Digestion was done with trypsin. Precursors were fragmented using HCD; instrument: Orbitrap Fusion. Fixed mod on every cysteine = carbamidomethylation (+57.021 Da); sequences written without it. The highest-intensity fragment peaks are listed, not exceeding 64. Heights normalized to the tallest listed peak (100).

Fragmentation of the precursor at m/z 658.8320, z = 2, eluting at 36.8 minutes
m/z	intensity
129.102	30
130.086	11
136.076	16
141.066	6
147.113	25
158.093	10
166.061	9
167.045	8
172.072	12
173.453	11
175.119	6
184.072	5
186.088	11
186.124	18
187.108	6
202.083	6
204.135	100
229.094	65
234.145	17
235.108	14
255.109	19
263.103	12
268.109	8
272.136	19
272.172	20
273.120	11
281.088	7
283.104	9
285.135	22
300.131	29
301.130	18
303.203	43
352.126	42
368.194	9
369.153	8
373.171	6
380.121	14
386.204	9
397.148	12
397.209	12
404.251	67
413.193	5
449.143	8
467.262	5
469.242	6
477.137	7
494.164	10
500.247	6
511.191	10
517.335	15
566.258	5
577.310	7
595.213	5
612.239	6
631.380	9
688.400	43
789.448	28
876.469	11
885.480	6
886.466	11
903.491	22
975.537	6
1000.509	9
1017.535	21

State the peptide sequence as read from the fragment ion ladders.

The precursor's neutral mass is 1315.649 Da, given m/z 658.8320 and charge 2+.

For the y series, read from the C-terminus and start from water plus a proton (19.018):
y1 147.113: +128.095 = K
y2 204.135: +57.022 = G
y3 303.203: +99.068 = V
y4 404.251: +101.048 = T
y5 517.335: +113.084 = L/I
y6 631.380: +114.045 = N
y7 688.400: +57.020 = G
y8 789.448: +101.048 = T
y9 903.491: +114.043 = N
y10 1017.535: +114.044 = N
MH+ exceeds the last y ion by 299.12, corresponding to unidentified residues

b series read N-terminus first; origin at a proton (1.007):
b ion 229.094: +228.087 = possibly M + P, or N + N
b ion 300.131: +71.037 = A

These steps get as far as [gap 228.087]ANNTGNLTVGK, leaving the gaps open. L is written for L/I.

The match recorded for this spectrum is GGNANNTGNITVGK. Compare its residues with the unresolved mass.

GGN accounts for the 228.087 gap (calc. 228.086).
Whole peptide: calculated 1315.648 Da, measured 1315.649.

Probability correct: 99%
Matched peaks: y2 (204.14) | y4 (404.25) | b3 (229.09) | y3 (303.20) | y7 (688.40) | y1-H2O (129.10) | b4 (300.13) | y8 (789.45) | y1 (147.11) | y9 (903.49) | y10 (1017.54) | a4 (272.14) | int. NTG-H2O (255.11) | y2-H2O (186.12) | y5 (517.34) | int. GN (172.07) | b5-NH3 (397.15) | y1-NH3 (130.09) | int. NA (186.09) | int. NTG (273.12) | y9-NH3 (886.47) | b6-NH3 (511.19) | int. NA-CO (158.09) | y10-NH3 (1000.51) | int. TGNI (386.20) | y6 (631.38) | b4-NH3 (283.10) | y2-NH3 (187.11) | b7-NH3 (612.24) | y9-H2O (885.48)